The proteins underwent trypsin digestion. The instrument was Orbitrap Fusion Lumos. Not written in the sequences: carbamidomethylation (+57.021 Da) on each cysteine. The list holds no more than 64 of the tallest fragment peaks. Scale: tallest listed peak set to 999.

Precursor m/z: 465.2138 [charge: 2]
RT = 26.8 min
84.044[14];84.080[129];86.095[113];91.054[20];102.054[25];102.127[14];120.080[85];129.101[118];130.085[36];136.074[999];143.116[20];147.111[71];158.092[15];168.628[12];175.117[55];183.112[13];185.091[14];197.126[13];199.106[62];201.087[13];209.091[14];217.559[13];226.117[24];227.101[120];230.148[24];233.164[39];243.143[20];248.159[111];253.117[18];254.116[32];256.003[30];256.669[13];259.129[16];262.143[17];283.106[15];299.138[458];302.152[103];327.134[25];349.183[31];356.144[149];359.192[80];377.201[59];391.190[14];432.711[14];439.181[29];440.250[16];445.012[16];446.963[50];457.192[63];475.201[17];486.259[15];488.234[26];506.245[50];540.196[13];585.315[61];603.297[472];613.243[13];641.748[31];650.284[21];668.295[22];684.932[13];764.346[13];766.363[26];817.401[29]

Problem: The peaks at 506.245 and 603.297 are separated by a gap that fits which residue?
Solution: The observed gap, 97.052, agrees with the residue mass of proline (P), 97.053.

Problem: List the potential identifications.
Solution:
1. YYPEETK (firm, 99%)

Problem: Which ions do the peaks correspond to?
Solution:
* 147.11 = y1
* 248.16 = y2
* 377.20 = y3
* 506.25 = y4
* 603.30 = y5
* 302.15 = y5 2+
* 766.36 = y6
* 327.13 = b2
* 129.10 = y1-H2O
* 130.09 = y1-NH3
* 230.15 = y2-H2O
* 359.19 = y3-H2O
* 488.23 = y4-H2O
* 299.14 = a2
* 199.11 = internal PE-CO
* 209.09 = internal PE-H2O
* 227.10 = internal PE
* 356.14 = internal PEE
* 457.19 = internal PEET
* 84.04 = Imm-E-H2O
* 84.08 = Imm-K-NH3
* 102.05 = Imm-E
* 136.07 = Imm-Y